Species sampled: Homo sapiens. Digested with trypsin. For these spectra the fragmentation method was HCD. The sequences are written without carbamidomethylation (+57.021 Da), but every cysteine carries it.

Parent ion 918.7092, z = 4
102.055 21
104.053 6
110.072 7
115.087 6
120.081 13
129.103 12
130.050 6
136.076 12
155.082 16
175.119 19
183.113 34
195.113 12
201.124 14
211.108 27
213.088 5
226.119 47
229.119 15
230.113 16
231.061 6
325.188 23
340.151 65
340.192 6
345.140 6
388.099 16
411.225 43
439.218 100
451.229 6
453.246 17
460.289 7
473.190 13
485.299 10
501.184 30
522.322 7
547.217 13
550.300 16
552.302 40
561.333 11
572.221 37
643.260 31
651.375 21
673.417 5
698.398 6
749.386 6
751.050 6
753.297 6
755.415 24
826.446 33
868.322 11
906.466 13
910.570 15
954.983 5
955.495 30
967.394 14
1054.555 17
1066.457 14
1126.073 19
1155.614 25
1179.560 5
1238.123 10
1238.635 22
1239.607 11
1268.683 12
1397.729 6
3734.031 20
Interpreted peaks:
102.055: imm. E
104.053: imm. M
110.072: imm. H
155.082: internal PG
175.119: y1+
183.113: a2+
201.124: internal TV
211.108: b2+
226.119: internal PQ
229.119: internal VE
230.113: internal TGA
325.188: internal PQV
340.151: b3+
345.140: internal DTGA
411.225: a4+
439.218: b4+
451.229: internal PGAPQ
453.246: internal PQVQ
460.289: y4+
550.300: internal PGAPQV
552.302: b5+
561.333: y5+
651.375: b6+
698.398: y6+
755.415: y7+
826.446: y8+
906.466: b9-H2O+
954.983: y18-NH3++
955.495: y9+
1054.555: y10+
1155.614: y11+
1179.560: b12-H2O+
1238.123: y24++
1238.635: y24++ isotope
1268.683: y12+
1397.729: y13+
Possible identities:
* [Gln->pyro-Glu]-QVEVIVDTGAMAPGAPQVQAEEAELTVEAGHTATLR (0.90)
Modifications: cyclisation to pyroglutamate on the N-terminus
Error: -1.9 ppm
Cleavages seen: 17 of 35
From protein: Basement membrane-specific heparan sulfate proteoglycan core protein (HSPG2, P98160)
Position in protein: 3197-3232
Organism: Homo sapiens
Measured neutral mass: 3670.808 Da
Residues whose order the peaks leave open: Q1-V2, D7-A12, P13-A23, A33-L35